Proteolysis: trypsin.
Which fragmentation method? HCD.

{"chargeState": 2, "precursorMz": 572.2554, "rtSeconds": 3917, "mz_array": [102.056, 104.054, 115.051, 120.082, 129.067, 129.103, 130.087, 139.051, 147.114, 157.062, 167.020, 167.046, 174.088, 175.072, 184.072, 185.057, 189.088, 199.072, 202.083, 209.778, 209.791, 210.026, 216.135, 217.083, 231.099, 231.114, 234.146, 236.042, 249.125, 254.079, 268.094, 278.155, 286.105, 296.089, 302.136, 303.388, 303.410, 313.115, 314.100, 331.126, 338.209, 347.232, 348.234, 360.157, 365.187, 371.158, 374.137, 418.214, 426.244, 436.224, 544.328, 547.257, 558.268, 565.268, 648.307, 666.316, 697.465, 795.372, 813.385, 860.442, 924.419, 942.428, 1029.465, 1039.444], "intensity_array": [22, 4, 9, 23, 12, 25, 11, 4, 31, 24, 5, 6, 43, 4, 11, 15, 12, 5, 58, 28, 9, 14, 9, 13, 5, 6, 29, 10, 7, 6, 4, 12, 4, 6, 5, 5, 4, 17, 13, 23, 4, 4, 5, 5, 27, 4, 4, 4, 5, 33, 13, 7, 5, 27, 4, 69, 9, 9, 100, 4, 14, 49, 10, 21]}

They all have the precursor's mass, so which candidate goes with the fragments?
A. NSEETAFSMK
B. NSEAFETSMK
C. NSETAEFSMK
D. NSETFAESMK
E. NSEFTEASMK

E

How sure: high
Fragment matches: 102.056 [imm(E)] | 104.054 [imm(M)] | 120.082 [imm(F)] | 129.103 [y1-H2O] | 130.087 [y1-NH3] | 147.114 [y1] | 174.088 [a2] | 184.072 [b2-H2O] | 185.057 [b2-NH3] | 189.088 [int(SE-CO)] | 199.072 [int(SE-H2O)] | 202.083 [b2] | 217.083 [int(SE)] | 231.099 [int(TE)] | 231.114 [int(FT-H2O)] | 249.125 [int(FT)] | 278.155 [y2] | 302.136 [int(TEA)] | 313.115 [b3-H2O] | 314.100 [b3-NH3] | 331.126 [b3] | 365.187 [y3] | 418.214 [y4-H2O] | 436.224 [y4] | 547.257 [y5-H2O] | 565.268 [y5] | 648.307 [y6-H2O] | 666.316 [y6] | 795.372 [y7-H2O] | 813.385 [y7] | 924.419 [y8-H2O] | 942.428 [y8] | 1029.465 [y9]